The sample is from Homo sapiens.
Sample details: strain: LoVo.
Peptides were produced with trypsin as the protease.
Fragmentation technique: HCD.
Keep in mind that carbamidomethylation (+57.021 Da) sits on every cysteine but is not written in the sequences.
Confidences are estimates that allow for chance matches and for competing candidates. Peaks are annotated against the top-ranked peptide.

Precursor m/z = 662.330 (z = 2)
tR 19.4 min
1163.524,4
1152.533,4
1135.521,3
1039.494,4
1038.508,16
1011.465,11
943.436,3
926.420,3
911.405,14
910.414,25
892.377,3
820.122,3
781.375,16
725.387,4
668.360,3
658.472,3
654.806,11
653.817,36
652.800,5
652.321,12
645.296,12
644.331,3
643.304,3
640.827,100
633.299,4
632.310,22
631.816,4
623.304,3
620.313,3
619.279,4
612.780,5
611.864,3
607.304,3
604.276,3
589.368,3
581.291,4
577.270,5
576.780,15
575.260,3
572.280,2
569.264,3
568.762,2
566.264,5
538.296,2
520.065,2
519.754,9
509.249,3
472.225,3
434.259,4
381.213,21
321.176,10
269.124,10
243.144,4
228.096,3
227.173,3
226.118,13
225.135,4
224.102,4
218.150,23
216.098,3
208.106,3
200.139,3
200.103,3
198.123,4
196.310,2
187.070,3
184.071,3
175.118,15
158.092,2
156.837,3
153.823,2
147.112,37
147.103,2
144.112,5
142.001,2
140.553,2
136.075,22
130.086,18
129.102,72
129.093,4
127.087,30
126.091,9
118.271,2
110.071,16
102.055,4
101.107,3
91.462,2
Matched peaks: 147.11: y1; 218.15: y2; 381.21: y3; 581.29: y5; 652.32: y6; 781.38: y7; 910.41: y8; 1038.51: y9; 519.75: y9²⁺; 1152.53: y10; 576.78: y10²⁺; 943.44: b8; 472.23: b8²⁺; 129.10: y1-H2O; 130.09: y1-NH3; 200.14: y2-H2O; 1135.52: y10-NH3; 269.12: b2-NH3; 926.42: b8-NH3; 144.11: a1; 653.82: precursor-NH3²⁺; 101.11: imm K; 102.06: imm E; 136.08: imm Y
Sequences that fit:
1) (carb)-KNKEEAAEYAK	confident
Share of listed intensity explained: 46% | Species: Homo sapiens